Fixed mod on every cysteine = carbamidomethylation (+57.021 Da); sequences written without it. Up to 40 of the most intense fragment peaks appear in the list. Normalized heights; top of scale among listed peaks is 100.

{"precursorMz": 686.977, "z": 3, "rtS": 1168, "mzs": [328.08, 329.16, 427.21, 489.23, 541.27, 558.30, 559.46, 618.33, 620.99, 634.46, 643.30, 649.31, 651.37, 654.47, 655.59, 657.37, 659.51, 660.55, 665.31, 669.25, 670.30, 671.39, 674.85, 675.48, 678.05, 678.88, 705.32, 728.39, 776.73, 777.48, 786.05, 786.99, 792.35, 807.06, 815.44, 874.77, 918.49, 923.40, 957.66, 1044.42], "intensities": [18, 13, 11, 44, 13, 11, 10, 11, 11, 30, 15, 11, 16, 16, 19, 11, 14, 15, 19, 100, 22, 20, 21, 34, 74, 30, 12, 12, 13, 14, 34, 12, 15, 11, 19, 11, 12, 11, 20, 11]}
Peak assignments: 489.23: y4 | 618.33: y5 +E | 705.32: y6 +S | 792.35: y7 +S | 923.40: b9 | 634.46: b12++ +SQE | 678.05: b13++ +S | 786.05: b15++ +SE | 669.25: b13-H2O++ or b13-NH3++
Proposed peptide: LGSTQDHALSQESSEPGCR
How sure: 90%
Molecular formula: C81H131N27O34S | Monoisotopic mass: 2057.9072 Da | Share of listed intensity explained: 41% | Cleavages seen: 5 of 18 | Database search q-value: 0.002 | Specificity: one end was not made by the enzyme

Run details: Recorded for this sample: run type: standard; material: synthetic tryptic peptide pool. Mass spectrometer Orbitrap Fusion ETD, fragmentation CID. Fragment masses are of low resolution, good to about 0.5 m/z. Material: synthetic peptides.